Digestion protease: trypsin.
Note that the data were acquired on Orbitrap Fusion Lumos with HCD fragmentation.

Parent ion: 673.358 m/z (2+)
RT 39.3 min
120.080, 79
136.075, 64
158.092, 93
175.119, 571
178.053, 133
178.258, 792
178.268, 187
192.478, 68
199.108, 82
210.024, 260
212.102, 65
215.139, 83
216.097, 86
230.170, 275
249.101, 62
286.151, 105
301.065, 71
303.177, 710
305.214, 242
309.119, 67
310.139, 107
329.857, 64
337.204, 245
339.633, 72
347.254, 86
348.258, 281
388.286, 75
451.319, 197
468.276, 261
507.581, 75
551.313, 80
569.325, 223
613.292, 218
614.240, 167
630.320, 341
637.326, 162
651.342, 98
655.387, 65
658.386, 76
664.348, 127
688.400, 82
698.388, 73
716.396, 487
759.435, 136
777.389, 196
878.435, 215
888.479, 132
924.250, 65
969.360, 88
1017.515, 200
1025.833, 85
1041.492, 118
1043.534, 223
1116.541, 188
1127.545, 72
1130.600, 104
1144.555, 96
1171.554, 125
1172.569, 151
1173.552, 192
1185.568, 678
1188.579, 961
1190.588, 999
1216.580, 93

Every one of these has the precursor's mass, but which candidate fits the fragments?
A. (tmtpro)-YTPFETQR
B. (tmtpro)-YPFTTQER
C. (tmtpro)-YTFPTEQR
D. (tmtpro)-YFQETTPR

The answer is C. b and y ions that find a matching peak: 7 for A, 3 for B, 9 for C and 3 for D.

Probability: 99%
Interpreted peaks:
303.177  y_2
175.119  y_1
716.396  b_3
630.320  y_5
468.276  b_1
305.214  whole tag
569.325  b_2
1043.534  b_6
613.292  y_5-NH3
878.435  y_7
777.389  y_6
664.348  precursor-H2O^2
286.151  y_2-NH3
158.092  y_1-NH3
688.400  a_3
551.313  b_2-H2O
120.080  immonium F
698.388  b_3-H2O
136.075  immonium Y